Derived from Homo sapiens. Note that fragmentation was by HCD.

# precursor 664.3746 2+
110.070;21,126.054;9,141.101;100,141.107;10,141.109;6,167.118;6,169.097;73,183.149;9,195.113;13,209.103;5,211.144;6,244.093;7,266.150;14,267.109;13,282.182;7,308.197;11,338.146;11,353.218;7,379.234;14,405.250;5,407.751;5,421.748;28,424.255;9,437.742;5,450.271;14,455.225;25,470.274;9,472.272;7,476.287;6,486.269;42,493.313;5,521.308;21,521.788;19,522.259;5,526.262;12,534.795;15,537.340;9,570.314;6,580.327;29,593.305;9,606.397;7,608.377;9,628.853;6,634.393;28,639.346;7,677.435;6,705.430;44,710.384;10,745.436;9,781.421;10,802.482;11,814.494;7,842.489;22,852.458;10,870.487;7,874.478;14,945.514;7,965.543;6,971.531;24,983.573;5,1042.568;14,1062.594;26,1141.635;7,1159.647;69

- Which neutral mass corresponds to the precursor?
  1326.735 Da, obtained as 2 × (m/z − 1.00728).

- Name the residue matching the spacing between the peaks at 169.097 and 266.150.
  The spacing comes out at 97.053. That corresponds to proline (P), residue mass 97.053.

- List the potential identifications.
  APPPLAAALAHEAV (confidence 99%)

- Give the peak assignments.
  110.070 immonium H; 141.101 a2; 167.118 int PP-CO; 169.097 b2; 183.149 int PL-CO; 195.113 int PP; 209.103 int AH; 211.144 int PL; 266.150 b3; 267.109 int HE; 282.182 int PLA; 308.197 int PPL; 338.146 int AHE; 353.218 int PLAA; 379.234 int PPLA; 405.250 int PPPL; 424.255 int PLAAA; 450.271 int PPLAA; 455.225 y4; 476.287 b5; 521.308 int PPLAAA; 526.262 y5; 537.340 int PLAAAL; 570.314 b12++; 580.327 y12++; 628.853 y13++; 639.346 y6; 710.384 y7; 781.421 y8; 802.482 b9; 852.458 y9; 965.543 y10; 1062.594 y11; 1141.635 y12-H2O; 1159.647 y12

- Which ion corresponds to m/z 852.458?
  m/z 852.458 = y9; the last 9 residues (AAALAHEAV), charge 1+.

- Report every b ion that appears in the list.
  b2, b3, b5, b9 and b12.

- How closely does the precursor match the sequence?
  With a calculated m/z of 664.3721, the error comes to +3.8 ppm.

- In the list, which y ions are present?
  y4, y5, y6, y7, y8, y9, y10, y11, y12 and y13.